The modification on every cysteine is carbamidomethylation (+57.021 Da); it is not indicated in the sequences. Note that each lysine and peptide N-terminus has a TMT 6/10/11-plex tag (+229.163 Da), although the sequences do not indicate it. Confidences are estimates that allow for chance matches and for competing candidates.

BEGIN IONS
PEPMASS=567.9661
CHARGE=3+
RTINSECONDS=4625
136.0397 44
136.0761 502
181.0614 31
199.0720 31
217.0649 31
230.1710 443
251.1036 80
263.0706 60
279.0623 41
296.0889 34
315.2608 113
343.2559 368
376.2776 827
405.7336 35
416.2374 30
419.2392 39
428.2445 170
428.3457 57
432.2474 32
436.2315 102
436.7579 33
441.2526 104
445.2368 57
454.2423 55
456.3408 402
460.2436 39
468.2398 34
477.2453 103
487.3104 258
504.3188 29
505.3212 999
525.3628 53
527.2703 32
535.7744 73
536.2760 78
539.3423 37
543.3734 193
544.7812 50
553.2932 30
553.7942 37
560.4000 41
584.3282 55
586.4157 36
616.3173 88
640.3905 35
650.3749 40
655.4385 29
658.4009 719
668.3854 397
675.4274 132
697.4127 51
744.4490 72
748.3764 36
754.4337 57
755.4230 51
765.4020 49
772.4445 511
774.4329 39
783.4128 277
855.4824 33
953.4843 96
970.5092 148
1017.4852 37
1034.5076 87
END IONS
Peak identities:
y2 505.3212
y1 376.2776
b4 658.4009
b5 772.4445
imm(Y) 136.0761
cleaved tag 230.1710
b2 456.3408
y3 668.3854
b1 343.2559
y4 783.4128
y2-18 487.3104
b3 543.3734
b7-64 970.5092
a1 315.2608
b7 1034.5076
a5 744.4490
int(M[+15.9949]D) 263.0706
a2 428.3457
b5-18 754.4337
b3-18 525.3628
b5-17 755.4230
y4-18 765.4020
y3-18 650.3749
b7-17 1017.4852
b4-18 640.3905
b6-64 855.4824
Best candidate: LISDNM[+15.9949]DYEK
Assignment confidence: 99%
Chemical formula: C68[13C]8H122N14[15N]2O25S
Precursor error: +4.0 ppm
Intensity explained: 76%
Bonds covered: 9 of 9
Source protein: ATP synthase subunit a (atpB, B8FZ40)
Location: 62-71
Species: Desulfitobacterium hafniense
Observed mass: 1700.876 Da

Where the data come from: The sample material stems from Desulfitobacterium hafniense DCB-2. Sample conditions: strain: DCB-2; material: cells; extract: OFF-Gel peptide fraction; fraction: 01. Cleaved with trypsin. Peptides were fragmented with HCD and the spectra were recorded on Orbitrap Fusion Lumos.